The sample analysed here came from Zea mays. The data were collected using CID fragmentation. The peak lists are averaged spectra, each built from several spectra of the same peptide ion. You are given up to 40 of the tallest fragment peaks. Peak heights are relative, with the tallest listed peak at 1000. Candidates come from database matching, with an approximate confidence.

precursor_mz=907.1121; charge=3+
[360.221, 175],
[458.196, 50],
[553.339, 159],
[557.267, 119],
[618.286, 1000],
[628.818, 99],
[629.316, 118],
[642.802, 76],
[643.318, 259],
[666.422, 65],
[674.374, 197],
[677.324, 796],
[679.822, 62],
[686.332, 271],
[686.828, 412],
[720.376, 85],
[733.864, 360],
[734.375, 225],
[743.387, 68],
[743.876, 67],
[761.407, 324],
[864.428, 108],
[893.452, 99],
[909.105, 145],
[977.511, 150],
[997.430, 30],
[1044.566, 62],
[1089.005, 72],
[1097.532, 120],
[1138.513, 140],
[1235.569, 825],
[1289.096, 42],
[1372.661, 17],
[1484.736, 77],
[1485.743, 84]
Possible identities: {"DGVWVGHLLSGYSLPMDMSSQVNVK": "90%"}
Calculated mass: 2718.3146 Da; Backbone bonds with an ion: 10 of 24
Annotation: 360.221 y3; 674.374 y6; 761.407 y7; 1138.513 y10; 1235.569 y11; 618.286 y11²⁺; 458.196 b4; 557.267 b5; 864.428 b8; 977.511 b9; 686.332 b13²⁺; 1484.736 b14; 677.324 b13-H2O²⁺; 733.864 b14-H2O²⁺; 686.828 b13²⁺ isotope; 734.375 b14-H2O²⁺ isotope; 1485.743 b14 isotope